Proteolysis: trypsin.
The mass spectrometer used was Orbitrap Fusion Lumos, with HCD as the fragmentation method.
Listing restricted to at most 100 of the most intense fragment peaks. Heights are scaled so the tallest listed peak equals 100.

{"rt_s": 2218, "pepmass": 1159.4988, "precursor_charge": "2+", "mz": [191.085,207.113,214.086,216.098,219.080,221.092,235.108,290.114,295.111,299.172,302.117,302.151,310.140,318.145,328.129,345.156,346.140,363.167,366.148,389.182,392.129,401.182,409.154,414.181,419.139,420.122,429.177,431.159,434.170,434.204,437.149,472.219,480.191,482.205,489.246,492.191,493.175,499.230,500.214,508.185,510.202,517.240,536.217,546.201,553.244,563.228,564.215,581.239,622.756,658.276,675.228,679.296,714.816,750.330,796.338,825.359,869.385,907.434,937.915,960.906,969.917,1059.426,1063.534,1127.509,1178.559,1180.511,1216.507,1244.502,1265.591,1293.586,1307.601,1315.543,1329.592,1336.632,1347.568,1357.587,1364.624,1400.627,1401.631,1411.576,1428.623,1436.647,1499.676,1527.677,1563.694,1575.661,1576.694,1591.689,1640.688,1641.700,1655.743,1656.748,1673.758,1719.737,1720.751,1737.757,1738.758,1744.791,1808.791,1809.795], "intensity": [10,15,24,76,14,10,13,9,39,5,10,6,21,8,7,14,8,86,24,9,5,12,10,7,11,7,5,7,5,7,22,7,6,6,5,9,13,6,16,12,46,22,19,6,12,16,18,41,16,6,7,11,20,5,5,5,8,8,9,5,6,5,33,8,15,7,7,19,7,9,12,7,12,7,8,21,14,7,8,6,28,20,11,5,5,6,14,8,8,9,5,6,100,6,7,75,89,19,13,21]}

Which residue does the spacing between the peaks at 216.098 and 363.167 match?
The match is phenylalanine (F): gap 147.069, residue mass 147.068.

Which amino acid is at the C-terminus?
A = alanine.

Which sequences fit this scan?
1) TNFM[Oxidation]APGM[Oxidation]EEDRPMGQIAYGA, 99%

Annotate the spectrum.
b2 (216.10); int(GQI) (299.17); int(PGM[Oxidation]) (302.12); y3 (310.14); b3-H2O (345.16); b3-NH3 (346.14); b3 (363.17); int(FM[Oxidation]A) (366.15); int(NFM[Oxidation]) (409.15); int(PMGQ) (414.18); int(PGM[Oxidation]E) (431.16); int(NFM[Oxidation]A) (480.19); a4 (482.21); b4-H2O (492.19); b4-NH3 (493.18); b4 (510.20); b5-CH4SO (517.24); a5 (553.24); b5-H2O (563.23); b5-NH3 (564.22); b5 (581.24); int(PGM[Oxidation]EED) (675.23); y16^2 (869.39); y9 (907.43); b17-NH3^2 (960.91); y10 (1063.53); y11 (1178.56); y12 (1307.60); b12-CH4SO (1347.57); y13 (1436.65); b14-CH4SO (1575.66); y16-CH4SO (1673.76); y16-H2O (1719.74); y16-H2O isotope (1720.75); y16 (1737.76); y16 isotope (1738.76); y17-CH4SO (1744.79); y17 (1808.79); y17 isotope (1809.80)